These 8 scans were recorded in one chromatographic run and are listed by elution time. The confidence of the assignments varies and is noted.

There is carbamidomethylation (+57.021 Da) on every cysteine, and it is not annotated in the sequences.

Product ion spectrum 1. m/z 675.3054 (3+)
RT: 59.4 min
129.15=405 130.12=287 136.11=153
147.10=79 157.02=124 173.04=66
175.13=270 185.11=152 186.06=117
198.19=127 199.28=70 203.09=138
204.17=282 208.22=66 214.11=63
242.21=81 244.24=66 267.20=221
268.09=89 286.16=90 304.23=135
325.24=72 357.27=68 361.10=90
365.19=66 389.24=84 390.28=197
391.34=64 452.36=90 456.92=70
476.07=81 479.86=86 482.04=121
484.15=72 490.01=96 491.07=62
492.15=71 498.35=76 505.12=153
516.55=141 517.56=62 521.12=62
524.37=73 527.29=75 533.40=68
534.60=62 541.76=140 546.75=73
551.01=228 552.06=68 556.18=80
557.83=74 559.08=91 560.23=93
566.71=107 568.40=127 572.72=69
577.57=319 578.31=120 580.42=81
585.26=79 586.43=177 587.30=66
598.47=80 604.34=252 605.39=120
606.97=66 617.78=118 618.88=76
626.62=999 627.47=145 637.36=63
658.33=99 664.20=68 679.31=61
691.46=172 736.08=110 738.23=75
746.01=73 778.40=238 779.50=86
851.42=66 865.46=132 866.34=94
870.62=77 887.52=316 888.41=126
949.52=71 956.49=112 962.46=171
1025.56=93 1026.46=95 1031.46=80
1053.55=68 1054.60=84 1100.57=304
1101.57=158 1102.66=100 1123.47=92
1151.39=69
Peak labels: 175.13 -> y1 | 389.24 -> y3 | 604.34 -> y5 | 691.46 -> y6 | 778.40 -> y7 | 865.46 -> y8 | 962.46 -> y9 | 203.09 -> b2 | 304.23 -> b3 | 580.42 -> b12++ | 1031.46 -> y10-H3PO4 | 185.11 -> b2-H2O | 286.16 -> b3-H2O | 658.33 -> b14-H2O++ | 605.39 -> y5 M+1 | 779.50 -> y7 M+1 | 866.34 -> y8 M+1
Best hit: TTTASTASSSS(ph)PSSSSQTIR (favoured); else TTTASTASS(ph)SSPSSSSQTIR (outside chance); else TTTASTAS(ph)SSSPSSSSQTIR (outside chance); else TTTASTASSS(ph)SPSSSSQTIR (outside chance)
Too few site-determining ions to place the modification firmly.
Organism: Saccharomyces cerevisiae

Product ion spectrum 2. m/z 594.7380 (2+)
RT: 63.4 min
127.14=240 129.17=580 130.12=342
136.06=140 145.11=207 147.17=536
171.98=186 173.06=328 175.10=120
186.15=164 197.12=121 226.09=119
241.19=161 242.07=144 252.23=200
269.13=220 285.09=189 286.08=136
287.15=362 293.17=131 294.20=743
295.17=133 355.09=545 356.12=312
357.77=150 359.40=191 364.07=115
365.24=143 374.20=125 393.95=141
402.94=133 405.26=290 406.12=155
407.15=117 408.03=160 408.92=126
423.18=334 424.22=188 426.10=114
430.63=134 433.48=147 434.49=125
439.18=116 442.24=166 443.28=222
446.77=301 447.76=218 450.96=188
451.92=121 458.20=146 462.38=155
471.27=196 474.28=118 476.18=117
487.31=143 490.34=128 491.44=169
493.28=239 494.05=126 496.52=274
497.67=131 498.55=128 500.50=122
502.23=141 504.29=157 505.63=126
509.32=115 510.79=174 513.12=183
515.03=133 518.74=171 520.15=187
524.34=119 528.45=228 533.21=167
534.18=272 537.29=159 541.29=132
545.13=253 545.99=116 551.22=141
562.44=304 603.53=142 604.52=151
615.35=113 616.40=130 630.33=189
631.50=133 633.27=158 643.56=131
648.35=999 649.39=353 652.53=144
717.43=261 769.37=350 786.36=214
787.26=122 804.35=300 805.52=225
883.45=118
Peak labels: 147.17 -> y1 | 294.20 -> y2 | 423.18 -> y3 | 551.22 -> y4 | 648.35 -> y5 | 173.06 -> b2 | 287.15 -> b3 | 374.20 -> b4 | 129.17 -> y1-H2O | 405.26 -> y3-H2O | 630.33 -> y5-H2O | 717.43 -> y6-H3PO4 | 804.35 -> y7-H3PO4 | 269.13 -> b3-H2O | 145.11 -> a2 | 649.39 -> y5 M+1
Best hit: DGNSS(ph)PQEFK (probable)
Elemental formula: C46H70N13O22P
Monoisotopic mass: 1187.4496 Da
Mass error: +10.0 ppm
Organism: Saccharomyces cerevisiae

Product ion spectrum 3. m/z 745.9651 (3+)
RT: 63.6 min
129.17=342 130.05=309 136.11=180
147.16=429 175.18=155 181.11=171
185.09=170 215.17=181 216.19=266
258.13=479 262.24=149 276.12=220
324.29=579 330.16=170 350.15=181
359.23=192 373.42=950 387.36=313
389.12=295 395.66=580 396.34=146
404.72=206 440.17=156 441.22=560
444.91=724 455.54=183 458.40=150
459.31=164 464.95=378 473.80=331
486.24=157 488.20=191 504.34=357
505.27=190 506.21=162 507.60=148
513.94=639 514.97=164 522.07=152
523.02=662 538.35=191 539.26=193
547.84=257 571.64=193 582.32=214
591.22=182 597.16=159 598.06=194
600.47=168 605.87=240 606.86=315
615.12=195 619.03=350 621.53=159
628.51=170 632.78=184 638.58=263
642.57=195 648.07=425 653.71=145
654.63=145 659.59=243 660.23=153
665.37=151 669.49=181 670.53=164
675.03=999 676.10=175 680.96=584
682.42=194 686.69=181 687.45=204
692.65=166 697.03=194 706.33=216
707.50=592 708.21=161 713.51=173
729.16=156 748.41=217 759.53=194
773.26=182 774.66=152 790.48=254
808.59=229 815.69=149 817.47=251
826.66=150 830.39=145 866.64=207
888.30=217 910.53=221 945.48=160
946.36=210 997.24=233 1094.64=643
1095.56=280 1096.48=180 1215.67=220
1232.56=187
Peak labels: 147.16 -> y1 | 276.12 -> y2 | 389.12 -> y3 | 504.34 -> y4 | 619.03 -> y5 | 910.53 -> y7 | 1094.64 -> y9 | 547.84 -> y9++ | 675.03 -> y11++ | 539.26 -> b4 | 773.26 -> b6 | 387.36 -> b6++ | 888.30 -> b7 | 444.91 -> b7++ | 488.20 -> b8++ | 129.17 -> y1-H2O | 441.22 -> b4-H3PO4 | 538.35 -> b5-H3PO4 | 790.48 -> b7-H3PO4 | 395.66 -> b7-H3PO4++ | 523.02 -> b9-H3PO4++ | 571.64 -> b9++ or b10-H3PO4++ | 713.51 -> p-H3PO4+++ | 136.11 -> imm. Y | 1095.56 -> y9 M+1
Best hit: T(ph)RSNPHDSS(ph)PSYQDDLEK (probable); else TRS(ph)NPHDSS(ph)PSYQDDLEK (outside chance)
Too few site-determining ions to place the modification firmly.
Elemental formula: C85H132N26O41P2
Monoisotopic mass: 2234.8519 Da
Mass error: +9.7 ppm
Organism: Saccharomyces cerevisiae

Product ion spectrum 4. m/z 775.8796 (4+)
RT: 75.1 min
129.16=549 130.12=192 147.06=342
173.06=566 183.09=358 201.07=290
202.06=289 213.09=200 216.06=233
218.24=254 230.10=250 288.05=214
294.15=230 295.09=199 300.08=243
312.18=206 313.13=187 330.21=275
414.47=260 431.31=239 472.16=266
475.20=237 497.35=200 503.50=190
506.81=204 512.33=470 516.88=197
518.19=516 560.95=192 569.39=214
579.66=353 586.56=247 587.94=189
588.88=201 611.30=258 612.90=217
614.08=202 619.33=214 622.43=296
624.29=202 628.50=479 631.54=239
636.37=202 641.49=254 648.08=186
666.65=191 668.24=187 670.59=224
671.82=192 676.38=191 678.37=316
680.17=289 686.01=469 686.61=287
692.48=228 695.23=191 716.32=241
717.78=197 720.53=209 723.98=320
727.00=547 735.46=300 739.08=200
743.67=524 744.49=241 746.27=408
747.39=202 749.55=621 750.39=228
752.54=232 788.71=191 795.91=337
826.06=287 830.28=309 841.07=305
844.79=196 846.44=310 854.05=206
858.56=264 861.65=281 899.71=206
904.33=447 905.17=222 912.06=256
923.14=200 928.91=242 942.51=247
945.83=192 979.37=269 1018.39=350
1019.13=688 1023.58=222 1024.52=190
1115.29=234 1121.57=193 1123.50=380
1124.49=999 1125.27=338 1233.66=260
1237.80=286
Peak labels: 147.06 -> y1 | 218.24 -> y2 | 518.19 -> y5 | 631.54 -> y6 | 1233.66 -> y11 | 904.33 -> y16++ | 1018.39 -> y18++ | 1123.50 -> y20++ | 749.55 -> y20+++ | 330.21 -> b3 | 129.16 -> y1-H2O | 312.18 -> b3-H2O | 512.33 -> b5-H2O | 431.31 -> y4 or b4
Best hit: NSQTVSGT(ph)PITQTESKKEENETISNVAK (uncertain); else NSQT(ph)VSGTPITQTESKKEENETISNVAK (outside chance); else NSQTVS(ph)GTPITQTESKKEENETISNVAK (outside chance)
Too few site-determining ions to place the modification firmly.
Organism: Saccharomyces cerevisiae

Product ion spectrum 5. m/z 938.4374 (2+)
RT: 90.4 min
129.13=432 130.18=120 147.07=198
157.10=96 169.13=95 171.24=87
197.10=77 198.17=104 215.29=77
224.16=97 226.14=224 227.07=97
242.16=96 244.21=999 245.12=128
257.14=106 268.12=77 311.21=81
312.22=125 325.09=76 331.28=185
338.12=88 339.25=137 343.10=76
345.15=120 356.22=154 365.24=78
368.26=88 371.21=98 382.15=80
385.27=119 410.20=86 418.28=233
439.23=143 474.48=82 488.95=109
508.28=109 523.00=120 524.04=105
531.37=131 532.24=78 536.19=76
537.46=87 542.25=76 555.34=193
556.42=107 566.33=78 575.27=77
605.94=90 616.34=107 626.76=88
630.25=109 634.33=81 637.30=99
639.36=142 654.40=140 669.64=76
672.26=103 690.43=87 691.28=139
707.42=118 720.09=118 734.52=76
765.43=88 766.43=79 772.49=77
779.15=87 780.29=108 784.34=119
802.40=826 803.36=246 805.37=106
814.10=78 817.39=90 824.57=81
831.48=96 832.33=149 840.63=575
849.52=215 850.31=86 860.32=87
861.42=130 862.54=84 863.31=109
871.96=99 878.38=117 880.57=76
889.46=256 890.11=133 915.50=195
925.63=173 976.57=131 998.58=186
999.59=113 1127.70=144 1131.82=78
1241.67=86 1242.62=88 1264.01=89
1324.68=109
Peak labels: 147.07 -> y1 | 244.21 -> y2 | 331.28 -> y3 | 418.28 -> y4 | 531.37 -> y5 | 802.40 -> y8 | 915.50 -> y9 | 242.16 -> b2 | 356.22 -> b3 | 780.29 -> b6 | 129.13 -> y1-H2O | 226.14 -> y2-H2O | 998.58 -> y10-H3PO4 | 1241.67 -> y12-H3PO4 | 224.16 -> b2-H2O | 338.12 -> b3-H2O | 339.25 -> b3-NH3 | 439.23 -> b4-H3PO4 | 634.33 -> b5-NH3 | 863.31 -> b7-H3PO4 | 889.46 -> p-H3PO4++ | 803.36 -> y8 M+1 | 999.59 -> y10-H3PO4 M+1
Best hit: KINT(ph)NET(ph)LPSSLSSPK (secure)
Elemental formula: C73H128N20O33P2
Monoisotopic mass: 1874.8428 Da
Mass error: +9.3 ppm
Organism: Saccharomyces cerevisiae

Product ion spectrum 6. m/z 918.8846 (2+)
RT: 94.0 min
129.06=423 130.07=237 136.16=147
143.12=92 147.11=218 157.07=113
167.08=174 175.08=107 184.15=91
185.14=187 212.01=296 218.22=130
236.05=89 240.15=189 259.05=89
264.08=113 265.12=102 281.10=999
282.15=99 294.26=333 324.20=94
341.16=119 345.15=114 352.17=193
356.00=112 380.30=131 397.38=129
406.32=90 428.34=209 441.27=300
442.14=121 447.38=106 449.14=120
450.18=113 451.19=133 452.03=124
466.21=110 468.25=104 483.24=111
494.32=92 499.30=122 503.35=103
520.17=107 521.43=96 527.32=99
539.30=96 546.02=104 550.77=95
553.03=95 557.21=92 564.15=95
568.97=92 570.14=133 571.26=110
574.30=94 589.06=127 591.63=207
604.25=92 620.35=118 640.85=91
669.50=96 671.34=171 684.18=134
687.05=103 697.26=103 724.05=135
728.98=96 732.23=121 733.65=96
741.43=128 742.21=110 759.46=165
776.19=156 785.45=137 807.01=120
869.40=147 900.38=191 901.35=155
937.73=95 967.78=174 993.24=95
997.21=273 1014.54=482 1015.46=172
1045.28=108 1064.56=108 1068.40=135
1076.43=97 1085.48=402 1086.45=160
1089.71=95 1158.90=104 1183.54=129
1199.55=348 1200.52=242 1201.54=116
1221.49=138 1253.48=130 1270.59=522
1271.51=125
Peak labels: 147.11 -> y1 | 294.26 -> y2 | 441.27 -> y3 | 671.34 -> y5 | 785.45 -> y6 | 900.38 -> y7 | 1014.54 -> y8 | 1085.48 -> y9 | 1199.55 -> y10 | 1270.59 -> y11 | 741.43 -> y13++ | 356.00 -> b3 | 129.06 -> y1-H2O | 539.30 -> a5 | 1068.40 -> b11-H3PO4 or y9-NH3 | 442.14 -> y3 M+1 | 1015.46 -> y8 M+1 | 1086.45 -> y9 M+1 | 1200.52 -> y10 M+1 | 1271.51 -> y11 M+1
Best hit: STS(ph)PNANANDNTEFFK (favoured); else ST(ph)SPNANANDNTEFFK (outside chance); else S(ph)TSPNANANDNTEFFK (outside chance)
Too few site-determining ions to place the modification firmly.
Organism: Saccharomyces cerevisiae

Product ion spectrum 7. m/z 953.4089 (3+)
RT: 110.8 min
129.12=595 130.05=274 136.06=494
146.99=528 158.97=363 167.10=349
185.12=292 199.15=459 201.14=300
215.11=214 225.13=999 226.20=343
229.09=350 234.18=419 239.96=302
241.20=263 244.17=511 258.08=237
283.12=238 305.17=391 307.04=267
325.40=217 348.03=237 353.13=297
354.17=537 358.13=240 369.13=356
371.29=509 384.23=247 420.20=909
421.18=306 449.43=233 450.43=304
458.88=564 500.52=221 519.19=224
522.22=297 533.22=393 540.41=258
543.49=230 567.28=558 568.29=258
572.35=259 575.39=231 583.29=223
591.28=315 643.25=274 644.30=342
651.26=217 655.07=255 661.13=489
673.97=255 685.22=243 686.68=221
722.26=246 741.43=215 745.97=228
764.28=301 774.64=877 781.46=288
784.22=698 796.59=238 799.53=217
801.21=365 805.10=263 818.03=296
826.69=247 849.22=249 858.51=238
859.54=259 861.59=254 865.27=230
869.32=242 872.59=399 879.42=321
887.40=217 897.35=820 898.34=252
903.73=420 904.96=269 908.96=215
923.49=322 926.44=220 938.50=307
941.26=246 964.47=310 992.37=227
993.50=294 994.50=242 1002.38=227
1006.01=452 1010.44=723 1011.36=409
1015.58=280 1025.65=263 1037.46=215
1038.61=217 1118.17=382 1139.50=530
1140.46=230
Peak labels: 146.99 -> y1 | 234.18 -> y2 | 305.17 -> y3 | 420.20 -> y4 | 533.22 -> y5 | 225.13 -> b2 | 354.17 -> b3 | 784.22 -> b7 | 897.35 -> b8 | 449.43 -> b8++ | 1010.44 -> b9 | 1139.50 -> b10 | 129.12 -> y1-H2O | 522.22 -> b5-H2O | 651.26 -> b6-H2O | 865.27 -> b15-H3PO4++ | 869.32 -> a8 | 136.06 -> imm. Y | 421.18 -> y4 M+1 | 898.34 -> b8 M+1 | 1011.36 -> b9 M+1 | 1140.46 -> b10 M+1
Best hit: SHEGEEDLLEYS(ph)DNEQEIQIDASK (probable); else SHEGEEDLLEY(ph)SDNEQEIQIDASK (outside chance)
Too few site-determining ions to place the modification firmly.
Elemental formula: C115H177N30O53P
Monoisotopic mass: 2857.1815 Da
Mass error: +8.2 ppm
Organism: Saccharomyces cerevisiae

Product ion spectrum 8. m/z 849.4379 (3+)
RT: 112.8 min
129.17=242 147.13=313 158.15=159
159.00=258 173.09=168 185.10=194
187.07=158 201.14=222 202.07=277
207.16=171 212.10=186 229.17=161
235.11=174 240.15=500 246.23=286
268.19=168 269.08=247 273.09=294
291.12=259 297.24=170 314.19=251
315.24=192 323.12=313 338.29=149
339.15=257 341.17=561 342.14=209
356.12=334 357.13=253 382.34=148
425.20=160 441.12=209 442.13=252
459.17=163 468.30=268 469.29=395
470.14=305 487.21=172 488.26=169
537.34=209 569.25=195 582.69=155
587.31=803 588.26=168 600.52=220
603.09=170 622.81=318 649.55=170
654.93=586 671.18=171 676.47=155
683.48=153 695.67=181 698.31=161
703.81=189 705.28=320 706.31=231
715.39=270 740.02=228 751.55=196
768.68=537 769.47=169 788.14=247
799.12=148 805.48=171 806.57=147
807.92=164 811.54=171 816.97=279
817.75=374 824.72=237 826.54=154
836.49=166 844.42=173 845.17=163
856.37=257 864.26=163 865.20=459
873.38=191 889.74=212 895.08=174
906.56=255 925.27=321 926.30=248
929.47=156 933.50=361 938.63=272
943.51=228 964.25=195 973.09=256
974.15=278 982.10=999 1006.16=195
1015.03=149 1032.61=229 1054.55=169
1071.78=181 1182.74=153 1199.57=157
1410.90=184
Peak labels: 147.13 -> y1 | 246.23 -> y2 | 587.31 -> y5 | 715.39 -> y6 | 844.42 -> y7 | 943.51 -> y8 | 1199.57 -> y10 | 705.28 -> y12++ | 817.75 -> y14++ | 938.63 -> y16++ | 974.15 -> y17++ | 201.14 -> b2 | 487.21 -> b5 | 129.17 -> y1-H2O | 229.17 -> y2-NH3 | 1054.55 -> y9-NH3 | 740.02 -> y13-H3PO4++ | 768.68 -> y14-H3PO4++ | 925.27 -> y17-H3PO4++ | 654.93 -> y18-H3PO4+++ | 297.24 -> b3-H2O | 469.29 -> b5-H2O | 173.09 -> a2 | 600.52 -> y10++ or b6 | 816.97 -> p-H3PO4+++ | 588.26 -> y5 M+1
Best hit: ISNATIAEIGS(ph)PLQQVEKPDEVK (secure)
Elemental formula: C107H181N28O41P
Monoisotopic mass: 2545.2677 Da
Mass error: +9.5 ppm
Organism: Saccharomyces cerevisiae

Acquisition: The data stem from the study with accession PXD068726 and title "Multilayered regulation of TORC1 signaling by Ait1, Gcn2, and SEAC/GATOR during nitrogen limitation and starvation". Organism(s): Saccharomyces cerevisiae. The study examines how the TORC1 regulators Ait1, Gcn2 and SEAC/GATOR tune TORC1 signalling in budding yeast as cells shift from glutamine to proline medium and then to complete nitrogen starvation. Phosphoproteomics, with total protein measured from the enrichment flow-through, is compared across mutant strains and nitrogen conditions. Proteins reduced/alkylated (TCEP, iodoacetamide), digested with LysC then trypsin, C18 desalted, phosphopeptides enriched with Ti(IV)-IMAC (flow-through kept for total protein); label-free LC-MS/MS on Orbitrap Fusion Lumos. Enzymatic digestion was performed using trypsin. Note that the instrument was Orbitrap Fusion Lumos. Fragment m/z values are accurate only to about 0.5.